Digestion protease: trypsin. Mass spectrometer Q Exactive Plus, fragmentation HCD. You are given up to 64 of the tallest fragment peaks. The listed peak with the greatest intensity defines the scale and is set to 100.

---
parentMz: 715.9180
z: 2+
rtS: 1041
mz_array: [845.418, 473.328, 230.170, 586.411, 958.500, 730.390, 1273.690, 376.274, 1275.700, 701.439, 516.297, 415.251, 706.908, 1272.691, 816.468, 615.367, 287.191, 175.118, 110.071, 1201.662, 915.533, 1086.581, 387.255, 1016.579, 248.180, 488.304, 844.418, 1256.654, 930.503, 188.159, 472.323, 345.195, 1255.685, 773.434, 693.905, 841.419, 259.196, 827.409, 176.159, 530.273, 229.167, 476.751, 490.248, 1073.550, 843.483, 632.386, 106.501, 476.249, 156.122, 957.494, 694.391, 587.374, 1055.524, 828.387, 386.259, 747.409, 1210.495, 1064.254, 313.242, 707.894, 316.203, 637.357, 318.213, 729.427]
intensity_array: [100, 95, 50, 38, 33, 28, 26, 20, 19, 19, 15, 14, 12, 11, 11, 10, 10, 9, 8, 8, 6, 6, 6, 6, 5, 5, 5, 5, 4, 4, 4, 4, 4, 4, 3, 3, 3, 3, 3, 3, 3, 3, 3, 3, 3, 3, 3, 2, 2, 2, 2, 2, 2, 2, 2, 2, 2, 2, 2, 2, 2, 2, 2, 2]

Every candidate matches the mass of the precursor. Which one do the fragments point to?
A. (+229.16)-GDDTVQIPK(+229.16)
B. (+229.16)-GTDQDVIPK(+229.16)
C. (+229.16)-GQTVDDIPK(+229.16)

(+229.16)-GQTVDDIPK(+229.16) (C).

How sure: 99%
Fragment annotation: 230.170 tag ion; 259.196 a1; 287.191 b1; 376.274 y1; 387.255 a2; 415.251 b2; 473.328 y2; 488.304 a3; 516.297 b3; 586.411 y3; 587.374 a4; 615.367 b4; 701.439 y4; 706.908 precursor-H2O 2+; 730.390 b5; 816.468 y5; 827.409 b6-H2O; 828.387 b6-NH3; 845.418 b6; 915.533 y6; 930.503 a7; 958.500 b7; 1016.579 y7